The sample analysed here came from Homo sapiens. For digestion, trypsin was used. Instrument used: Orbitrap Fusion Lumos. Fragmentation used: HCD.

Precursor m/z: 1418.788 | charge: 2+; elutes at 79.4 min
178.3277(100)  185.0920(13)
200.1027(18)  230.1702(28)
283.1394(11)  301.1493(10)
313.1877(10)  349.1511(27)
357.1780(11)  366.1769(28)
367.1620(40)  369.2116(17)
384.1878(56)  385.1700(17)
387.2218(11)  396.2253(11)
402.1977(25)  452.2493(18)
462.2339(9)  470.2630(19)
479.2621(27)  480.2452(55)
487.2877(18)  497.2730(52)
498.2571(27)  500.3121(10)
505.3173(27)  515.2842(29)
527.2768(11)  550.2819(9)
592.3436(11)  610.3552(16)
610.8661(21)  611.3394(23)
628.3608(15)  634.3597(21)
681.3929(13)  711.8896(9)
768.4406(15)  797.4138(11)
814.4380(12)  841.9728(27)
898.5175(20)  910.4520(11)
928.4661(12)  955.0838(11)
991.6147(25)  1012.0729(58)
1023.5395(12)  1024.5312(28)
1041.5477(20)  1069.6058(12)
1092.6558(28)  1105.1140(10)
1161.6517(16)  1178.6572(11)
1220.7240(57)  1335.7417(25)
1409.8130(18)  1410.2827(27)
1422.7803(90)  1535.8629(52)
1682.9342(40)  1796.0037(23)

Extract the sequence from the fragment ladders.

The precursor's neutral mass is 2835.561 Da, given m/z 1418.788 and charge 2+.

y series, read from the C-terminus, beginning at water plus a proton (19.018):
y2 505.3173: +486.2995 = maybe E + K(+229.16); order not shown
y3 634.3597: +129.0424 = E
y4 991.6147: +357.2550 = K(+229.16)
y5 1092.6558: +101.0411 = T
y6 1220.7240: +128.0682 = Q
y7 1335.7417: +115.0177 = D
y8 1422.7803: +87.0386 = S
y9 1535.8629: +113.0826 = L/I
y10 1682.9342: +147.0713 = F
y11 1796.0037: +113.0695 = L/I
Last y ion to whole peptide (MH+): 1040.57 = a gap, not read here

The b series goes from the N-terminus, and its starting value is a proton (1.007):
b2 200.1027: +199.0954 = maybe A + Q; order not shown
b3 301.1493: +101.0466 = T
b4 402.1977: +101.0484 = T
b5 515.2842: +113.0865 = L/I
b6 628.3608: +113.0766 = L/I
b ion 814.4380: +186.0772 = maybe W, or A + D, or E + G; order not shown
b ion 928.4661: +114.0281 = N
b ion 1041.5477: +113.0816 = L/I

Reading, N- to C-terminus: (199.0954 Da)TTLL(186.0772 Da)NLLFLSDQTK(tmt)E(486.2995 Da) (unresolved stretches are given as masses). Any L could be I.

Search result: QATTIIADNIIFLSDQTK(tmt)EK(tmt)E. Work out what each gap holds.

199.0954 = QA (calculated 199.096)
186.0772 = AD (calculated 186.064)
486.2995 = K(tmt)E (calculated 486.300)
Its calculated mass is 2835.564 Da, and the precursor gives 2835.561.

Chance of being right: 99%
Peak annotations:
505.32  y2+
634.36  y3+
991.61  y4+
1092.66  y5+
1220.72  y6+
1335.74  y7+
1422.78  y8+
1535.86  y9+
1682.93  y10+
841.97  y10++
1796.00  y11+
898.52  y11++
1012.07  y13++
1069.61  y14++
1105.11  y15++
1161.65  y16++
200.10  b2+
301.15  b3+
402.20  b4+
515.28  b5+
628.36  b6+
814.44  b8+
928.47  b9+
1041.55  b10+
283.14  b3-H2O+
384.19  b4-H2O+
385.17  b4-NH3+
497.27  b5-H2O+
498.26  b5-NH3+
610.36  b6-H2O+
611.34  b6-NH3+
681.39  b7-H2O+
797.41  b8-NH3+
910.45  b9-H2O+
1023.54  b10-H2O+
1024.53  b10-NH3+
487.29  a5+
1410.28  precursor-NH3++
387.22  internal ATTI
230.17  intact tag